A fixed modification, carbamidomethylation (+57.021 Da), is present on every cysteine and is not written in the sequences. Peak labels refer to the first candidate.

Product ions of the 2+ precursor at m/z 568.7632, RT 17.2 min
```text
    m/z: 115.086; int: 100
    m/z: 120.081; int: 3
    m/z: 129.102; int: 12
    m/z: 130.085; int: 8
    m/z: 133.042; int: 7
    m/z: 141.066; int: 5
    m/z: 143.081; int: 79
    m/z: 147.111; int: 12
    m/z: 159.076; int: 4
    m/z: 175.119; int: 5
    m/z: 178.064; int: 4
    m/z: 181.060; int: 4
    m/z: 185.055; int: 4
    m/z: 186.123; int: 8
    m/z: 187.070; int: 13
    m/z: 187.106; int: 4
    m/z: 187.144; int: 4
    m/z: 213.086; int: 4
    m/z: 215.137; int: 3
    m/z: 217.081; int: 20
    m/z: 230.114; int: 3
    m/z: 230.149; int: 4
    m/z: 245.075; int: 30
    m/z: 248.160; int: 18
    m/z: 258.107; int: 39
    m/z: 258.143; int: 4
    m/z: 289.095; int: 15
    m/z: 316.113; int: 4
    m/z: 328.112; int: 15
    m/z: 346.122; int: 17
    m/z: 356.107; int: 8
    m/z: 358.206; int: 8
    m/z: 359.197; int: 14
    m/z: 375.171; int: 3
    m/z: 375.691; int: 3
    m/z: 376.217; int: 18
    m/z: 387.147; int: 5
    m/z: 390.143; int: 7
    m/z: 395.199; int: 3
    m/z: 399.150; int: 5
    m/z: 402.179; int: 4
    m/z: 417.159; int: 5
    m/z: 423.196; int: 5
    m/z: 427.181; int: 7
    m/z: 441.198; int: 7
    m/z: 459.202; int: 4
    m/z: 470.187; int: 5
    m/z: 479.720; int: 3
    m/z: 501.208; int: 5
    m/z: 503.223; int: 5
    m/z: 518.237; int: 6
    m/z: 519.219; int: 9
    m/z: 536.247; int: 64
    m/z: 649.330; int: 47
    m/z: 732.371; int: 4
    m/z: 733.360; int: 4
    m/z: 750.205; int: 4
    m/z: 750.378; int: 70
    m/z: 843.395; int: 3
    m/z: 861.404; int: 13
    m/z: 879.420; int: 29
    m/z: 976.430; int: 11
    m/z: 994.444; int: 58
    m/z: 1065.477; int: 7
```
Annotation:
mz,ion
115.086,a2
143.081,b2
750.378,y6
536.247,y4
994.444,y8
649.330,y5
258.107,b3
245.075,int DE
879.420,y7
217.081,int DE-28
248.160,y2
376.217,y3
346.122,int DET
328.112,int DET-18
289.095,int CQ
861.404,y7-18
187.070,int AD
129.102,y1-18
147.111,y1
976.430,y8-18
519.219,y4-17
358.206,y3-18
130.085,y1-17
1065.477,y9
390.143,int CQT
133.042,imm C(cam)
518.237,y4-18
470.187,b5-18
503.223,int TLCQ
417.159,int ADET
387.147,b4
230.149,y2-18
402.179,int LCQ
187.144,int TL-28
732.371,y6-18
459.202,int DETL
316.113,int ADE
159.076,int AD-28
215.137,int TL
375.691,y6^2+
230.114,a3
Matches:
  AADETLCQTK [near certain]
Modifications: only the fixed ones
Molecular formula: C45H77N13O19S
Calculated mass: 1135.5179 Da
Bonds covered: 9 of 9
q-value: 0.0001
Protein match: DNA ligase 3 (LIG3, P49916)
Position in protein: 923-932
Protein's organism: Homo sapiens

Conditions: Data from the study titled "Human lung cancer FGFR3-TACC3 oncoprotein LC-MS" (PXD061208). The sample was prepared from Homo sapiens. Sample details: strain: A549; material: cell lysate immunoprecipitate; genotype: FGFR3 overexpression; extract: anti-FLAG immunoprecipitation. Proteins were digested with trypsin. Setup: Orbitrap Exploris 480, HCD.